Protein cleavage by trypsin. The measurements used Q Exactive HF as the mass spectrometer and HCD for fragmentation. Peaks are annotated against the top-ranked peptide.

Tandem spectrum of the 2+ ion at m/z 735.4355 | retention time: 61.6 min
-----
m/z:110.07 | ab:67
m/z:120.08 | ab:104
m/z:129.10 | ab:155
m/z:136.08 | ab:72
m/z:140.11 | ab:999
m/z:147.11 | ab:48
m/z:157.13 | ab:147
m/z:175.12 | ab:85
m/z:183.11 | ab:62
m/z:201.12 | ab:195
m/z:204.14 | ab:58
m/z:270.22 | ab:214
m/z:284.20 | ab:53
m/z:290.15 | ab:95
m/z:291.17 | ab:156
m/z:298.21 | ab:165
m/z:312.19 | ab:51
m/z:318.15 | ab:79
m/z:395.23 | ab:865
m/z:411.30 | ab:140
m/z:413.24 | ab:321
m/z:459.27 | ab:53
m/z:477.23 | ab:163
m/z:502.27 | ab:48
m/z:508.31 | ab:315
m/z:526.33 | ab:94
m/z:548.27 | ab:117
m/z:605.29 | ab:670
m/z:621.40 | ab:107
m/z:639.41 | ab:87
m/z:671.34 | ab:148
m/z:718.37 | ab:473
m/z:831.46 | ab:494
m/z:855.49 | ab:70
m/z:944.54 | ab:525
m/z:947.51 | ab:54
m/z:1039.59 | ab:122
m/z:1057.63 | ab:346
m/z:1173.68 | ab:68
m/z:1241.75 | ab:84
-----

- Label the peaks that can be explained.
  129.10 (y1-H2O+); 147.11 (y1+); 201.12 (a2+); 204.14 (y2+); 270.22 (internal K[Propionyl]L-CO); 284.20 (internal VK[Propionyl]); 291.17 (y3+); 298.21 (internal K[Propionyl]L); 395.23 (b3-H2O+); 411.30 (internal K[Propionyl]LL); 413.24 (b3+); 477.23 (y5+); 508.31 (b4-H2O+); 526.33 (b4+); 548.27 (y6+); 605.29 (y7+); 621.40 (b5-H2O+); 639.41 (b5+); 718.37 (y8+); 831.46 (y9+); 944.54 (y10+); 1057.63 (y11+); 1241.75 (y12+)

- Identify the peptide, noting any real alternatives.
  EVK[Propionyl]LLLLGAGESGK 90%